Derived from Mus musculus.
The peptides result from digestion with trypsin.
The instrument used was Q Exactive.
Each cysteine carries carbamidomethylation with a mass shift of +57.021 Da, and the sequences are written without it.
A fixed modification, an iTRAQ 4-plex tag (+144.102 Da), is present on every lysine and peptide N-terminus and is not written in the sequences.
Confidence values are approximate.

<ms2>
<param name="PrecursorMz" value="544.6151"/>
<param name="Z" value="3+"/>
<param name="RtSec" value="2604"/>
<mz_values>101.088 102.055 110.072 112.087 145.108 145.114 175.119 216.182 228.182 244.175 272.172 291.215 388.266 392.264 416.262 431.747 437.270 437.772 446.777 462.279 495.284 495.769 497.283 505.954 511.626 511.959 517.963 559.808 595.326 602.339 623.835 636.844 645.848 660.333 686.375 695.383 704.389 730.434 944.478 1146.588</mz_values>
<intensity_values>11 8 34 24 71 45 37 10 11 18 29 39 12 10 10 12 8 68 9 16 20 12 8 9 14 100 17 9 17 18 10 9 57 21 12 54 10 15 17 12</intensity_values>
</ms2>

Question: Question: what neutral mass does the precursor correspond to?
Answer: Using (m/z − 1.00728) × 3, the mass is 1630.823 Da.

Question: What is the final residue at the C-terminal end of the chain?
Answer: Lysine [K].

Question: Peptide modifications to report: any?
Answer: Yes. Modification list: phosphorylation on T8.

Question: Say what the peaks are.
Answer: 291.215 y1, 462.279 y3, 244.175 b1, 416.262 b3, 660.333 b5, 495.284 b7(2+), 602.339 y5-H3PO4, 437.772 y6-H3PO4(2+), 559.808 y8-H3PO4(2+), 595.326 y9-H3PO4(2+), 645.848 y10-H3PO4(2+), 216.182 a1, 388.266 a3, 511.959 parent-H3PO4(3+), 102.055 imm(E), 145.108 tag ion

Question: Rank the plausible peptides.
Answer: VTAEDKGT[Phospho]GNK, probability 99%

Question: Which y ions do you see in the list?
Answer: y1 and y3.